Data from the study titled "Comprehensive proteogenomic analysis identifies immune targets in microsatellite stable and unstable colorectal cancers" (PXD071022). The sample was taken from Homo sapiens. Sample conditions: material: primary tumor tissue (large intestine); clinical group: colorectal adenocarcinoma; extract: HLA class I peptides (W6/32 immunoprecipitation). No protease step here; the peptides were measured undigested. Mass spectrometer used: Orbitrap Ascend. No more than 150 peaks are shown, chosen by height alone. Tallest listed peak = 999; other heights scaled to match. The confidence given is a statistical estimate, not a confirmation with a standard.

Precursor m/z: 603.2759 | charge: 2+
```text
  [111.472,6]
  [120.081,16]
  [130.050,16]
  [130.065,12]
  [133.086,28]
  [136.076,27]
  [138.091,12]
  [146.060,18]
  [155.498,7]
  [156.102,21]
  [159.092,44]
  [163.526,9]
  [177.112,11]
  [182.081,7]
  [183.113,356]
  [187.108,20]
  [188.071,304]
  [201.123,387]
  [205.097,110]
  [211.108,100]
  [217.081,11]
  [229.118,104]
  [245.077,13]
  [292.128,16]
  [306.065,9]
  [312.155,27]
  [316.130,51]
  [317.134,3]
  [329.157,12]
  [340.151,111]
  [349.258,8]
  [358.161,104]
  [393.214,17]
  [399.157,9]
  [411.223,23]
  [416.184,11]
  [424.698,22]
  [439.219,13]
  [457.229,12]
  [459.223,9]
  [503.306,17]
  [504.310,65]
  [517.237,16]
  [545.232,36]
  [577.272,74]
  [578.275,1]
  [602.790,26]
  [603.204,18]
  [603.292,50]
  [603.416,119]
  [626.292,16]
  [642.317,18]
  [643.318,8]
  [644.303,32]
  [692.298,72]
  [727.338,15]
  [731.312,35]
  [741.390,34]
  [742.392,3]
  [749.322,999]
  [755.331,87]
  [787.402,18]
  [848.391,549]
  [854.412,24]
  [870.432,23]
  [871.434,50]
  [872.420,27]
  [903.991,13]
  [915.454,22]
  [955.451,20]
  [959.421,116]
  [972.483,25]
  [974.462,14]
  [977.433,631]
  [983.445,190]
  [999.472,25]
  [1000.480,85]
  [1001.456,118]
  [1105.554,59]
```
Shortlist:
#1 EVEVGDRSEW | confident
Modifications: none
Chemical formula: C51H76N14O20
Calculated mass: 1204.5360 Da
Error: +1.0 ppm
Matched intensity: 66%
Cleavages seen: 6 of 9
Order not fixed by the main ion series: E1-V2, R7-E9
Assignments:
immonium W: 159.09
a2: 201.12
y1: 205.10
b2-H2O: 211.11
int SE: 217.08
b2: 229.12
y2-H2O: 316.13
y2-H2O+i: 317.13
int GDR: 329.16
b3-H2O: 340.15
b3: 358.16
y7-NH3²⁺: 416.18
y7²⁺: 424.70
b4-H2O: 439.22
b4: 457.23
y4: 577.27
y4+i: 578.28
y5: 692.30
y6-H2O: 731.31
y6: 749.32
y7: 848.39
y8-H2O: 959.42
y8: 977.43
b9-H2O: 983.45
b9: 1001.46
Probable co-eluting peptide: EVRQEVEEW [z=2] - b5 642.32, b6 741.39, b7 870.43, b8 999.47